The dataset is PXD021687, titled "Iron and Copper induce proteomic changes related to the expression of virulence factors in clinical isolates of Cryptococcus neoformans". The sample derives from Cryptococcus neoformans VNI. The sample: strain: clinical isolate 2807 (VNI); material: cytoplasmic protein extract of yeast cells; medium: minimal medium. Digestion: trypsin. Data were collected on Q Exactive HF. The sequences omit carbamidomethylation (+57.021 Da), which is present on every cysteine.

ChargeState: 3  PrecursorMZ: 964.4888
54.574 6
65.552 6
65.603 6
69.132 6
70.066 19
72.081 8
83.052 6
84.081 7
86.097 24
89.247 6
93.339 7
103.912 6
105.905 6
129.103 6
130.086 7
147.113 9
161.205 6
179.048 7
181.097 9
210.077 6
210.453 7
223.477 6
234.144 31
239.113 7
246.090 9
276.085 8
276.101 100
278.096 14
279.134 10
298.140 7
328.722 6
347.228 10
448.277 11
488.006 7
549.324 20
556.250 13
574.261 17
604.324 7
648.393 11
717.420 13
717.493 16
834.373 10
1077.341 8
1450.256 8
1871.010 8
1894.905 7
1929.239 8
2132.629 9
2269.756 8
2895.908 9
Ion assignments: 147.113 [y1+ +K]; 234.144 [y2+ +S]; 347.228 [y3+ +I]; 448.277 [y4+ +T]; 549.324 [y5+ +T]; 648.393 [y6+ +V]; 239.113 [b2+ +HT]; 574.261 [b5+ +TSF]; 834.373 [b7+ +PY]; 129.103 [y1-H2O+]; 130.086 [y1-NH3+]; 556.250 [b5-H2O+]; 70.066 [P immonium]; 72.081 [V immonium]; 84.081 [K-NH3 immonium]; 86.097 [L/I immonium]
Best candidate: HTTSFPYPTEPNGSQSIASQIVTTISK
Est. probability: 90%
Next best: n/a
Mods: none; Formula: C127H199N33O44; Precursor mass error: +3.4 ppm; Matched intensity: 37%; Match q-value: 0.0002; Source protein: F-actin capping protein (CNAG_03967, J9VGG0); Location: 368-394; Organism: Cryptococcus neoformans